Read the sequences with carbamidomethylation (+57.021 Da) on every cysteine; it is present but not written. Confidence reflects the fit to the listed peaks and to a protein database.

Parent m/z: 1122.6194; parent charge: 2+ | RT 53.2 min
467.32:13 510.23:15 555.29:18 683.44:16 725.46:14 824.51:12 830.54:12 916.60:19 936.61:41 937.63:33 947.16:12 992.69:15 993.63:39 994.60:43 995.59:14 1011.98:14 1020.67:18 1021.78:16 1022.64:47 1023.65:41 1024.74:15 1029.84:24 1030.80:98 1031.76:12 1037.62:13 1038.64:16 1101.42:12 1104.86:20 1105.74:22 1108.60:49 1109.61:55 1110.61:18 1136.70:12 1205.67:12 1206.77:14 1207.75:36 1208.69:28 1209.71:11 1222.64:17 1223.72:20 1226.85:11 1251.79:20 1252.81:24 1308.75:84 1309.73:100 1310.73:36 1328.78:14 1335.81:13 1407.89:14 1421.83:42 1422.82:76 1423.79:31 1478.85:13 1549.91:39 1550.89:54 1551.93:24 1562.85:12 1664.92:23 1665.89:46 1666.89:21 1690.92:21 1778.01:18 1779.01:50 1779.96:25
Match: ANPAILDKITVDYFGAPTPLK
Confidence in the match: very strong, 99%
Mass error: +1.8 ppm; Matched intensity: 30%; Backbone bonds with an ion: 10 of 20; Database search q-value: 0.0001; Source protein: Ribosome-recycling factor, chloroplastic (CHLRE_03g156050v5, A0A2K3DW10); Protein positions: 120-140; Measured neutral mass: 2243.224 Da
Interpreted peaks:
467.32 b5
683.44 y7
830.54 y8
936.61 b9
993.63 y9
1020.67 b10-NH3
1037.62 b10
1108.60 y10
1136.70 b11
1207.75 y11
1208.69 y11 13C
1223.72 a12
1251.79 b12
1308.75 y12
1421.83 y13
1549.91 y14
1664.92 y15
1778.01 y16

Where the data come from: Derived from Chlamydomonas reinhardtii. Sample details: run type: fraction series; material: whole cells; fraction: 50. Protease: trypsin. Method used for fragmentation: CID. The fragment scans are low resolution (about ±0.5 m/z).